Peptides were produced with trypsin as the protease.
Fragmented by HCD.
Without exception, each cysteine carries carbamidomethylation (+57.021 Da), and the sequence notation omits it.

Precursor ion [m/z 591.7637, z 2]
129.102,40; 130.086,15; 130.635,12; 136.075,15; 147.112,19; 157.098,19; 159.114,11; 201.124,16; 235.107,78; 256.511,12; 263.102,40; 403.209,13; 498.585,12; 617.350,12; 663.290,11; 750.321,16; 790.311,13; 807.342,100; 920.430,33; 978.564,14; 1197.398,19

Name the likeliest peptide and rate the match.
DFLGSMENNR [almost certain, 99%]

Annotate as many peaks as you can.
403.209,y3 +NNR
663.290,y5 +ME
750.321,y6 +S
807.342,y7 +G
920.430,y8 +L
263.102,b2 +DF
790.311,y7-NH3
235.107,a2

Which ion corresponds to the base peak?
At m/z 807.342 the ion is y7, which denotes the last 7 residues (GSMENNR), charge 1+.

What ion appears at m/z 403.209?
Ion: y3. m/z: 403.209. Corresponds to the last 3 residues (NNR), charge 1+.

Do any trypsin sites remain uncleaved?
No, none.

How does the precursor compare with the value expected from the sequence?
The calculated m/z equals 591.7640; accordingly, the error equals -0.6 ppm.